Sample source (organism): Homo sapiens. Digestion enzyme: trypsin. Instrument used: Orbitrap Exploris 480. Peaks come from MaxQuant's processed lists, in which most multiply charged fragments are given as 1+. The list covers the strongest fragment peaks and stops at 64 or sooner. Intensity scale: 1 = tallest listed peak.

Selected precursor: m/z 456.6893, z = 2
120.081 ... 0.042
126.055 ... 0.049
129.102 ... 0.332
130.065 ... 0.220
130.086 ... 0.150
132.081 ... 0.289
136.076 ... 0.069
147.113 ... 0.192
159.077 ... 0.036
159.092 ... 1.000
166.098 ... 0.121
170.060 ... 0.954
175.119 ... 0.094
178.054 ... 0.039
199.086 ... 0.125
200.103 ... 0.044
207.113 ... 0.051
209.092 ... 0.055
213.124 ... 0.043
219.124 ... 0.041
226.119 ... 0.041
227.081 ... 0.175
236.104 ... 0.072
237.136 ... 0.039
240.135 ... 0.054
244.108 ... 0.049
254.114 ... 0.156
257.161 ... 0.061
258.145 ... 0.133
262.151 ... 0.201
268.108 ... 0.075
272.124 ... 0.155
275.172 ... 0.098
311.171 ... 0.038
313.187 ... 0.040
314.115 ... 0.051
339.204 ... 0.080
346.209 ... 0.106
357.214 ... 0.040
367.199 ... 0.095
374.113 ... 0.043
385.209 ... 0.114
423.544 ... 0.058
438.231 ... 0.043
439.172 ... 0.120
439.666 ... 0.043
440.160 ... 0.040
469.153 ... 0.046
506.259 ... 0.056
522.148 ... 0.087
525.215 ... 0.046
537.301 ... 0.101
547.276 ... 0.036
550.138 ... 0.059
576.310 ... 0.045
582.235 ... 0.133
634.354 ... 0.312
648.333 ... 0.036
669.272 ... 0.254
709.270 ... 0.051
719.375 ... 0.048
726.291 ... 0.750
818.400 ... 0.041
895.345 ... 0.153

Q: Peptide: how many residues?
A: Peptide length = 7 residues.

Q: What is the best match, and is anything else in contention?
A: WGDYEDK
Confidence: 0.90

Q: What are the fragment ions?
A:
| m/z | ion |
|---|---|
| 159.09 | immonium W |
| 726.29 | y6+ |
| 129.10 | y1-H2O+ |
| 669.27 | y5+ |
| 147.11 | y1+ |
| 130.09 | y1-NH3+ |
| 136.08 | immonium Y |
| 709.27 | y6-NH3+ |
| 244.11 | b2+ |

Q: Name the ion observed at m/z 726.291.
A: It is y6+ at m/z 726.291: the last 6 residues (GDYEDK), charge 1+.

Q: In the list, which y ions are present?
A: y1, y5 and y6.

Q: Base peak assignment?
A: Assignment for m/z 159.092: immonium W, i.e. the immonium ion of tryptophan.

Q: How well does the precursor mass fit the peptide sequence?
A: Calculated m/z: 456.6903; error: -2.3 ppm.